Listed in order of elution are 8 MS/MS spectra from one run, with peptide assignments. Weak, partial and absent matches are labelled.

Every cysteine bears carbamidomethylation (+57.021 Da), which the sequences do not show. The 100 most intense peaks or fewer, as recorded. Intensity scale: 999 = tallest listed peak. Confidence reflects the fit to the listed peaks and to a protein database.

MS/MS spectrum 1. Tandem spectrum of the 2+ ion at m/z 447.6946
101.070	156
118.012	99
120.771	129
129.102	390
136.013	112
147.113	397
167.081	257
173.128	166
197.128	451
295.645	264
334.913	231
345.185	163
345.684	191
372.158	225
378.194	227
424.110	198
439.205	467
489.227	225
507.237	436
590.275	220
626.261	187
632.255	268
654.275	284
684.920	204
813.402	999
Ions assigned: no assignments
Candidate peptides: unassigned

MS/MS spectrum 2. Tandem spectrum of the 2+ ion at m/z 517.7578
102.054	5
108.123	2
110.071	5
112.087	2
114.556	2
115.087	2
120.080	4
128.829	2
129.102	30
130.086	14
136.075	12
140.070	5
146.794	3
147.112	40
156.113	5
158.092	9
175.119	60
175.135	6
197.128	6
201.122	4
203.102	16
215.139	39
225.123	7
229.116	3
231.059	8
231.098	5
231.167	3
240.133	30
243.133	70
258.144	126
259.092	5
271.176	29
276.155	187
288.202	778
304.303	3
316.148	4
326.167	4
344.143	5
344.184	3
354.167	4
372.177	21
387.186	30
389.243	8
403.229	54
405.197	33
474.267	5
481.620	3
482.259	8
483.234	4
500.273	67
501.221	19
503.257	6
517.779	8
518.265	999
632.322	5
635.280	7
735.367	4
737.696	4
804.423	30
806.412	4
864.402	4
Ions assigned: no assignments
Candidate peptides: no reliable match

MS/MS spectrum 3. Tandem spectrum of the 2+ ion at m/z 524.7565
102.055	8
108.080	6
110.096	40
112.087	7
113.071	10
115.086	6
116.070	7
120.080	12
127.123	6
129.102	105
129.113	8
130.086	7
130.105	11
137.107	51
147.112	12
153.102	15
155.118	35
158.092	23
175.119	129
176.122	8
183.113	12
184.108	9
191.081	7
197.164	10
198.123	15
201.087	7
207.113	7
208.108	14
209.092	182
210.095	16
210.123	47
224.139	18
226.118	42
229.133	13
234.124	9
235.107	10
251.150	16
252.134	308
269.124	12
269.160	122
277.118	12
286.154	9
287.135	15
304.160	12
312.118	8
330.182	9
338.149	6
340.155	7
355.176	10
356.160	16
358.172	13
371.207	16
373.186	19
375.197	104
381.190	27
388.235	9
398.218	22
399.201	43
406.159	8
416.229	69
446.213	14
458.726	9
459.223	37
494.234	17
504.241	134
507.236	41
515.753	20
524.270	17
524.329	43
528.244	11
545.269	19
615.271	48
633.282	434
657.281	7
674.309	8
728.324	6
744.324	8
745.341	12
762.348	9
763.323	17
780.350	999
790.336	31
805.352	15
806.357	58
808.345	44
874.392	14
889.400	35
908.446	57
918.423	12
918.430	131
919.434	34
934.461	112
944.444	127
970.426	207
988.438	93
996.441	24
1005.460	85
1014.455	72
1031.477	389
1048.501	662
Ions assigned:
102.055  E immonium
112.087  R-NH3 immonium
120.080  F immonium
129.113  R immonium
158.092  y1-NH3
175.119  y1
176.122  y1+i
234.124  a3
286.154  y2-H2O
287.135  y2-NH3
304.160  y2
375.197  b4
458.726  y8-H2O²⁺
459.223  y8-NH3²⁺
515.753  precursor-H2O²⁺
657.281  y6-NH3
674.309  y6
745.341  b8
874.392  b9
934.461  y8
1048.501  precursor
Candidate peptides: {"GGFLGPSEER": "very low"}

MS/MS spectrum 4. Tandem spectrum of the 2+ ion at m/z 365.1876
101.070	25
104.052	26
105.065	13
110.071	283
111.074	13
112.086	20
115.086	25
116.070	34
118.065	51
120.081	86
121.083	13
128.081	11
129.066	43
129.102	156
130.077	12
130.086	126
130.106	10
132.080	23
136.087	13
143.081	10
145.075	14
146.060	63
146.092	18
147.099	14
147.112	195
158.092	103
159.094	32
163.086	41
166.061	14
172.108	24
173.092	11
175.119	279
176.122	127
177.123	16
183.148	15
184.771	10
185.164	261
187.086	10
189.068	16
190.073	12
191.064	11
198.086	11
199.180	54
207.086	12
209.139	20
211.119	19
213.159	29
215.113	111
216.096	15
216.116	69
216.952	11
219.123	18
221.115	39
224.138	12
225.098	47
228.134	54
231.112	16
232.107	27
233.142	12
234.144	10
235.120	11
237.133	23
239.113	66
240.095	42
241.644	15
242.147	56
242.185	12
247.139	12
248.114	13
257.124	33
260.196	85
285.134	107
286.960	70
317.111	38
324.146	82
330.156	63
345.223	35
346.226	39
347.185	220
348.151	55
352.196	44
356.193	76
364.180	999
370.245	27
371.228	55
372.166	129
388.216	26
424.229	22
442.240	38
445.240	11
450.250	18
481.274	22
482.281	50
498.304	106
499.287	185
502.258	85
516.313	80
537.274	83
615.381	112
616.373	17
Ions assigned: no assignments
Candidate peptides: no confident match

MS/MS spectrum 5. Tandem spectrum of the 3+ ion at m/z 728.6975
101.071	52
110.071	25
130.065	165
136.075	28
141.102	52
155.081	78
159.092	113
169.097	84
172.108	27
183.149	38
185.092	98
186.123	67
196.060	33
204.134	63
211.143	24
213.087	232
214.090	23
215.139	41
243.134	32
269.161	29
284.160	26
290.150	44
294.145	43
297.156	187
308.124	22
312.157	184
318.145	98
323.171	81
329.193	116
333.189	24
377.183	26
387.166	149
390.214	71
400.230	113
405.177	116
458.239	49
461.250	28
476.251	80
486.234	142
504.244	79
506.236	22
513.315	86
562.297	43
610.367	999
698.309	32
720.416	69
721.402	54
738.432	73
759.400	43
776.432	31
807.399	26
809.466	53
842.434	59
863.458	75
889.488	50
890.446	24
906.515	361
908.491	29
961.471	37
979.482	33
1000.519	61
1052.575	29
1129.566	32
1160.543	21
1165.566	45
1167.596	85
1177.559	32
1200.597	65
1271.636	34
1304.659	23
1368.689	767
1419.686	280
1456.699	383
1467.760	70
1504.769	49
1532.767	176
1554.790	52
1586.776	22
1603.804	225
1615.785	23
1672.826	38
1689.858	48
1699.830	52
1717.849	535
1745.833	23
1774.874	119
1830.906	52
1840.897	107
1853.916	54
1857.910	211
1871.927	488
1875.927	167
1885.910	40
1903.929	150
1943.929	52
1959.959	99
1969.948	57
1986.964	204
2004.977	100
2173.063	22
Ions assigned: no assignments
Candidate peptides: not identified

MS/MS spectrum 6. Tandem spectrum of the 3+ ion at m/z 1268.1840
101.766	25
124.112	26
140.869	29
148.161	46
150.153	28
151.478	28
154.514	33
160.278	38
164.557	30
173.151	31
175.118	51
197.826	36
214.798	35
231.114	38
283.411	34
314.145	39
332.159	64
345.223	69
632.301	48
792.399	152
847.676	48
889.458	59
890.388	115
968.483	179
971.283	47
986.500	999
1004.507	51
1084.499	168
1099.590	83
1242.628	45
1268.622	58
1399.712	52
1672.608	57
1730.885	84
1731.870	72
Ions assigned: no assignments
Candidate peptides: no confident match

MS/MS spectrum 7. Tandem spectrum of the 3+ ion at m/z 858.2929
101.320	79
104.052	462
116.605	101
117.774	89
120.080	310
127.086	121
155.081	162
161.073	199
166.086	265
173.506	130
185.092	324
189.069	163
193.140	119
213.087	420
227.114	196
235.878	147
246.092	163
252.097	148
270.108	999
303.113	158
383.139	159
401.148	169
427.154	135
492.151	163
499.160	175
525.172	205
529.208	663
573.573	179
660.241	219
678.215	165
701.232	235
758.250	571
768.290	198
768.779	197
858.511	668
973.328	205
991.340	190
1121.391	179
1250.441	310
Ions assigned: no assignments
Candidate peptides: no peptide assigned

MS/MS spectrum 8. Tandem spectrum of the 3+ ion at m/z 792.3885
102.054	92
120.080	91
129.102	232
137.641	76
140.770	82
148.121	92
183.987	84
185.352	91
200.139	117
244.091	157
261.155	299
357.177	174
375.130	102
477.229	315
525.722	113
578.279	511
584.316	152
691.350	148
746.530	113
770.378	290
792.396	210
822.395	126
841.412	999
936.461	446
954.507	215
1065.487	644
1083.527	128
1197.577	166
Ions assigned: no assignments
Candidate peptides: none found

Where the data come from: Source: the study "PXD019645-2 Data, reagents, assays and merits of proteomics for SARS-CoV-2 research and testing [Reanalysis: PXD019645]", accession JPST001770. The digest was prepared with trypsin. Spectra were acquired on Orbitrap Fusion Lumos.